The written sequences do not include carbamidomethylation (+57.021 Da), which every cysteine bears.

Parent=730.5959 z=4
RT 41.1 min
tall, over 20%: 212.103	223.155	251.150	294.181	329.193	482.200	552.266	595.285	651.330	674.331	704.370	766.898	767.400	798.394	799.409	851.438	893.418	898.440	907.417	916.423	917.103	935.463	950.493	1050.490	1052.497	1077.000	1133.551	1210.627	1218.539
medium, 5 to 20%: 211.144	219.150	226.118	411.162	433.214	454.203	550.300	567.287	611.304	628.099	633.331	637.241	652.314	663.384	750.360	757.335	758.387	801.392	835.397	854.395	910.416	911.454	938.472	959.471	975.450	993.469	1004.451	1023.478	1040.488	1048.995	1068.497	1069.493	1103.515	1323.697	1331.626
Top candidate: ATAGDTHLGGEDFDNRLVS(fo)HFVEEFK (40%)
Fragment matches: 226.118 b3-H2O+ | 294.181 y2+ | 411.162 internal-GDTH | 552.266 y4+ | 633.331 y5-H2O+ | 651.330 y5+ | 758.387 y12-NH3++ | 766.898 y12++ | 767.400 y12++ iso1 | 798.394 y6+ | 835.397 y21+++ | 916.423 y24+++ | 935.463 y7+ | 1050.490 y8+ | 1068.497 y18-NH3++ | 1077.000 y18++ | 1133.551 y19++

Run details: Sampled organism(s): Homo sapiens. Sample conditions: strain: HEK293T; material: cells; treatment: paclitaxel (mitotic arrest); time: mitosis; medium: DMEM with 10% fetal bovine serum; extract: anti-FLAG immunoprecipitation, in-gel digest. Digest: trypsin. Instrument: Q Exactive HF, HCD.